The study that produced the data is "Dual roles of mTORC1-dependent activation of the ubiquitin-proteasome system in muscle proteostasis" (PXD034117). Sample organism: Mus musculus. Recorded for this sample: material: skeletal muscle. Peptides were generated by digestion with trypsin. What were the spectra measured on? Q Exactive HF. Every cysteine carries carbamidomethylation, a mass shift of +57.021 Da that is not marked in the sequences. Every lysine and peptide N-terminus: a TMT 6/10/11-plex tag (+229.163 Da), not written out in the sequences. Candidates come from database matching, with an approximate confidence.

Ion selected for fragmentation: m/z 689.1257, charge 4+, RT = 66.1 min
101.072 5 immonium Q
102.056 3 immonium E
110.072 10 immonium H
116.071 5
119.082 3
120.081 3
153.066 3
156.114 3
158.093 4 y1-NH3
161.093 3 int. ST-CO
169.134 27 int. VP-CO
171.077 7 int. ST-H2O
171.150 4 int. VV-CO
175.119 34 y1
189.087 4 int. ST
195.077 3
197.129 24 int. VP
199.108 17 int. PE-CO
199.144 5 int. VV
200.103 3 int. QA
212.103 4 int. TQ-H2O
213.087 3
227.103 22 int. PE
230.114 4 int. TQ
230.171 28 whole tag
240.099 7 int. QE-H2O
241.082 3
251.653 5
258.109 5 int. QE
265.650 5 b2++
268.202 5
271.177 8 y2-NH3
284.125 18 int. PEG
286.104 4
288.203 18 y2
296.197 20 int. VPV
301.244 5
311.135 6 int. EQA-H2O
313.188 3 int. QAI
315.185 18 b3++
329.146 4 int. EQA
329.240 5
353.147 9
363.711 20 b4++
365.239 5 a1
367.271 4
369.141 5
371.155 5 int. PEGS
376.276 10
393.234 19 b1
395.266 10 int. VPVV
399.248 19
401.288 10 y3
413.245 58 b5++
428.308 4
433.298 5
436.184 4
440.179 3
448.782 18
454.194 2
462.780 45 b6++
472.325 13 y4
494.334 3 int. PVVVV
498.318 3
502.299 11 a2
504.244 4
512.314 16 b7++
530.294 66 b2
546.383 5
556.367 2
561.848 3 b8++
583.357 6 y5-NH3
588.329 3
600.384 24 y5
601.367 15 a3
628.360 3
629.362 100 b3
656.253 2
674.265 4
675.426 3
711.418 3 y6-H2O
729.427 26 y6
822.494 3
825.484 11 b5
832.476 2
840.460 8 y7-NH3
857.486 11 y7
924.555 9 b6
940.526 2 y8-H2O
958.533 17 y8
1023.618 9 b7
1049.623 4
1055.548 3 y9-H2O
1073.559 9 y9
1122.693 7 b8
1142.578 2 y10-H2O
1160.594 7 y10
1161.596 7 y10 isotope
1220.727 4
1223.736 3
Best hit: YHVPVVVVPEGSTSDTQEQAILR, probability 99%
Elemental formula: C119[13C]4H198N31[15N]O39
Precursor mass error: +5.0 ppm
Share of listed intensity explained: 83%
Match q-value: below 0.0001
Species: Mus musculus
Observed mass: 2752.474 Da
Order not fixed by the main ion series: P9-T13